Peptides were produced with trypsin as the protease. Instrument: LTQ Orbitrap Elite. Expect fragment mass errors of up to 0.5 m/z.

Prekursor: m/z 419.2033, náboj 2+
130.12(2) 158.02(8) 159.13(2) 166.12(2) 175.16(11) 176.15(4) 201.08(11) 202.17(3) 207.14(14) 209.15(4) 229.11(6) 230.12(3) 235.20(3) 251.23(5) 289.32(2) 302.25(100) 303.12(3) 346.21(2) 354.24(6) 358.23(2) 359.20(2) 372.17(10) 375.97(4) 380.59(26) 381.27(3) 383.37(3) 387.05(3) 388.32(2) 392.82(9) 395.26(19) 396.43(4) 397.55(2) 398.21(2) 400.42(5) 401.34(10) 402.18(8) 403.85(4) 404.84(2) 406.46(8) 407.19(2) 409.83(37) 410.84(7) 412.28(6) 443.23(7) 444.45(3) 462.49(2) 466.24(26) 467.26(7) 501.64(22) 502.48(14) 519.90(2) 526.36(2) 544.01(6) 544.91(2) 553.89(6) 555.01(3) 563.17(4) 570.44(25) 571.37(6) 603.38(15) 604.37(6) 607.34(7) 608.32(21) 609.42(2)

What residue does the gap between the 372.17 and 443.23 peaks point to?
It works out to 71.06, which fits alanine (A) (residue mass 71.04).

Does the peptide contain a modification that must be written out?
No, none to report.

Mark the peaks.
175.16,y1
395.26,y3
466.24,y4
603.38,y5
302.25,y5^2+
235.20,b2
372.17,b3
443.23,b4
354.24,b3-H2O
207.14,a2
409.83,precursor-H2O^2+
396.43,y3 M+1
467.26,y4 M+1
604.37,y5 M+1

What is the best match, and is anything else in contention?
SFHAGYR
Est. probability: 95%
Other candidates: none found

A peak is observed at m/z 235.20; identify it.
m/z 235.20 corresponds to b2, i.e. the first 2 residues (SF), charge 1+.

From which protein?
Mitochondrial RNA binding complex 1 subunit (Tb03.30P12.70, Q57ZF2), residues 138 to 144.

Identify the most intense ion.
Peak at m/z 302.25, assigned y5^2+: the last 5 residues (HAGYR), charge 2+.